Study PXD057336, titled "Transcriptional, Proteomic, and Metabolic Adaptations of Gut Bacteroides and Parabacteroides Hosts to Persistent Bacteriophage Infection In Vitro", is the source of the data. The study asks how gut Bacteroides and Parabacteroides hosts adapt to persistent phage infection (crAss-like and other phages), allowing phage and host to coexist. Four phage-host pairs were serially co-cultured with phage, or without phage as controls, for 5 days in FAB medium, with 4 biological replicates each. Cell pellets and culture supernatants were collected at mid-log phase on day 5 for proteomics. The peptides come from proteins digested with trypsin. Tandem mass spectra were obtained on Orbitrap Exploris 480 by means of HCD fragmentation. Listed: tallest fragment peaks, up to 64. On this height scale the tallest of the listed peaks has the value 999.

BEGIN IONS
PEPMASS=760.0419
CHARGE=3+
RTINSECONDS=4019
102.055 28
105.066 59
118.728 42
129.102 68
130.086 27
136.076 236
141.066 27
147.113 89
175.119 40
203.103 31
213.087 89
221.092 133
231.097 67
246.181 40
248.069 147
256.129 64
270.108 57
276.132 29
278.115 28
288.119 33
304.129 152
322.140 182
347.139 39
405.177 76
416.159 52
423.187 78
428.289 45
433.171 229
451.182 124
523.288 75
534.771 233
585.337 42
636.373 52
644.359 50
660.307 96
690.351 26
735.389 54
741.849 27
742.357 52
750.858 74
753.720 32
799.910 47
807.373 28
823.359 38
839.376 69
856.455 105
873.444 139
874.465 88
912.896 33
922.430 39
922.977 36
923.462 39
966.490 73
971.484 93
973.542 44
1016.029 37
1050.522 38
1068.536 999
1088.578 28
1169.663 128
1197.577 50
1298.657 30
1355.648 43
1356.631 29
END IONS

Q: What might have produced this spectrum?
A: SC(cam)VSVFEGNEPVVIANSEGKR, 0.99

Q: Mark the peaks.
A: 102.055 -> imm(E), 175.119 -> y(1), 248.069 -> b(2), 347.139 -> b(3), 416.159 -> b(4)-H2O, 585.337 -> y(11) 2+, 690.351 -> y(6), 735.389 -> y(14) 2+, 799.910 -> y(15) 2+, 856.455 -> y(8)-H2O, 873.444 -> y(16) 2+, 874.465 -> y(8), 922.977 -> y(17) 2+, 966.490 -> y(18) 2+, 973.542 -> y(9), 1016.029 -> y(19) 2+, 1169.663 -> y(11)